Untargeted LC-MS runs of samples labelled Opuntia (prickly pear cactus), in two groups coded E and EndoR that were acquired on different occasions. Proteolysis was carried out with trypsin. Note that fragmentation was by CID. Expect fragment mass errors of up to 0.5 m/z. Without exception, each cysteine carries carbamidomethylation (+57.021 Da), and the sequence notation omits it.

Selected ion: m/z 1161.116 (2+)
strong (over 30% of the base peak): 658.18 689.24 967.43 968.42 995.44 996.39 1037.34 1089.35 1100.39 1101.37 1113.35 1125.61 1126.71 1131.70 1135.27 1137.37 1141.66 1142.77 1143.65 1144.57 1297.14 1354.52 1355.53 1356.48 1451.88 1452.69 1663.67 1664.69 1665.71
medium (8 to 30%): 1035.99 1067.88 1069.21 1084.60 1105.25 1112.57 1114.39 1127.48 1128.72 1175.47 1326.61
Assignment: EGQVMLPVLPYVPLSPDVPDR (uncertain); alternatively APPPPTTTGTYGLVDAYSTRKK (outside chance)
Different peptides fit this precursor.
Neutral mass: 2320.217 Da
Assigned peaks (first sequence): 658.18 is b6 | 967.43 is b9 | 968.42 is b9 M+1 | 995.44 is y9 | 996.39 is y9 M+1 | 1067.88 is y19(2+) | 1326.61 is b12 | 1354.52 is y12 | 1663.67 is y15 | 1664.69 is y15 M+1